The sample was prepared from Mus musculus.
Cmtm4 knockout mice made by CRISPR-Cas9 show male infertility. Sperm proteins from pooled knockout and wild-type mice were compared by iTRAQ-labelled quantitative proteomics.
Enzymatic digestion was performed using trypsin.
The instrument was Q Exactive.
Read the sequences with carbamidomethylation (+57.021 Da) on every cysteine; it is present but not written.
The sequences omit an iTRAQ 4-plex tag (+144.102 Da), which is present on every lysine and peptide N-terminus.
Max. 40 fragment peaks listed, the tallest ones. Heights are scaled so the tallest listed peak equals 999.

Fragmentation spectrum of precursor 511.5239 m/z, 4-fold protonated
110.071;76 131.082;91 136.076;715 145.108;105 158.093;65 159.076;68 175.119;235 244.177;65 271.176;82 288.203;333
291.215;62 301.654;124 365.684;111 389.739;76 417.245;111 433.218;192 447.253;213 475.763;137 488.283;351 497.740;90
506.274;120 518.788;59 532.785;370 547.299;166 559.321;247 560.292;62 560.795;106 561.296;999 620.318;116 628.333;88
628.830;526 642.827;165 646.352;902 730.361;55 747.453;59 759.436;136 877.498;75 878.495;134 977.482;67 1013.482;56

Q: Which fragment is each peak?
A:
| m/z | ion |
|---|---|
| 175.119 | y1 |
| 288.203 | y2 |
| 417.245 | y3 |
| 488.283 | y4 |
| 559.321 | y5 |
| 646.352 | y6 |
| 759.436 | y7 |
| 244.177 | b1 |
| 506.274 | b3 |
| 389.739 | b4(2+) |
| 447.253 | b5(2+) |
| 475.763 | b6(2+) |
| 532.785 | b7(2+) |
| 561.296 | b8(2+) |
| 642.827 | b9(2+) |
| 158.093 | y1-NH3 |
| 271.176 | y2-NH3 |
| 131.082 | internal SA-CO |
| 159.076 | internal SA |
| 136.076 | imm Y |
| 145.108 | intact tag |

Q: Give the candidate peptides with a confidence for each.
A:
- VFDKDGNGYISAAELR (0.99)

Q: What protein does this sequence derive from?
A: Calmodulin-1 (Calm1, P0DP26), residues 92 to 107; the same sequence is also encoded elsewhere (other genes: 1).

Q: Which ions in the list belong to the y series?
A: y1, y2, y3, y4, y5, y6 and y7.